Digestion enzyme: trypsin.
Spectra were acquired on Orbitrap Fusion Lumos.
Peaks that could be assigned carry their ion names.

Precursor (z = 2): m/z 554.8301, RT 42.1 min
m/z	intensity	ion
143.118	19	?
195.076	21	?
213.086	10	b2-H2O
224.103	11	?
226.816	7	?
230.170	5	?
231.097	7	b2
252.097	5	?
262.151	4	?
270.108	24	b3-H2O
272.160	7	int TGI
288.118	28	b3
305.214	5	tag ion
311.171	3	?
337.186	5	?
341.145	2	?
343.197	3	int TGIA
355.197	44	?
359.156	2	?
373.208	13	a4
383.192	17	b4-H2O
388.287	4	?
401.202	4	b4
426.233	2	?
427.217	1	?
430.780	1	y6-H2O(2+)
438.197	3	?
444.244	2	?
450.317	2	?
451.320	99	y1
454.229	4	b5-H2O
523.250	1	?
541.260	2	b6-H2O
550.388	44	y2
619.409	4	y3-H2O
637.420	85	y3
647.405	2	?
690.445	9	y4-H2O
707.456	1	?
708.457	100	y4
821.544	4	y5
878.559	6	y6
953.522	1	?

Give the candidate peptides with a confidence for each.
ETGIASVK[+304.2071] [very high, 99%]

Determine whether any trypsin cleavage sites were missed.
It has none.

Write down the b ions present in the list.
b2, b3 and b4.

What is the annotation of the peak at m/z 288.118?
The ion observed at m/z 288.118 is b3. It represents the first 3 residues (ETG), charge 1+.